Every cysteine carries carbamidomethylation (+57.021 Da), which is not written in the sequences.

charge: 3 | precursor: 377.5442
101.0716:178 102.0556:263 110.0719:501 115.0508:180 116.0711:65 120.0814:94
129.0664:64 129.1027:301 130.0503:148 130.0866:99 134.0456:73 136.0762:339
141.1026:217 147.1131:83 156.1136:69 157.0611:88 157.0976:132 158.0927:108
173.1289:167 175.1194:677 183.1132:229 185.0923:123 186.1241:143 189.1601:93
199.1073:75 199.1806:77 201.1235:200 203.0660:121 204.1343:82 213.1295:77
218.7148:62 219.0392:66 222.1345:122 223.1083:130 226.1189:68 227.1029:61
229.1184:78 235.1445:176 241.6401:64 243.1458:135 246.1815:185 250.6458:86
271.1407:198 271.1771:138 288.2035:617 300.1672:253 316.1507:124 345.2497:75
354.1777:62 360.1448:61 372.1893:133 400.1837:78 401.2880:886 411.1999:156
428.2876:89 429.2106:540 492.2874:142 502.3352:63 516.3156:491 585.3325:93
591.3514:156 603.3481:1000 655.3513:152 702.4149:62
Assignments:
- immonium E, 102.0556
- y1-NH3, 158.0927
- y1, 175.1194
- internal EV-CO, 201.1235
- internal SD, 203.0660
- internal EV, 229.1184
- y2-NH3, 271.1771
- y2, 288.2035
- b2, 300.1672
- internal EVS, 316.1507
- internal K(gg)E-H2O, 354.1777
- internal K(gg)E, 372.1893
- y3, 401.2880
- b3-H2O, 411.1999
- b3, 429.2106
- y4, 516.3156
- y5-H2O, 585.3325
- y5, 603.3481
- y6, 702.4149
Leading candidate: GK(gg)EVSDLIR, probability 0.99
Modified residues: a diglycine remnant of ubiquitin on K2
Molecular formula: C47H83N15O17
Calculated mass: 1129.6091 Da
Error: +1.4 ppm
Backbone bonds with an ion: 7 of 8
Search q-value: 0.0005
Taxon: Homo sapiens
Neutral mass: 1129.611 Da
Order not shown by the fragments: G1-K2

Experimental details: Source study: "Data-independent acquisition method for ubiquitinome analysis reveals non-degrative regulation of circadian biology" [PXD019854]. Origin (species): Homo sapiens. Conditions of this sample: strain: U2OS; material: cells; treatment: MG132 (proteasome inhibitor); dose: 10 µM; time: 4 h; medium: DMEM with 10% fetal bovine serum; extract: diGly (K-ε-GG) antibody enrichment; fraction: pool P2. Peptides were generated by digestion with trypsin. The peptide ions were fragmented by HCD; the mass spectrometer was Q Exactive.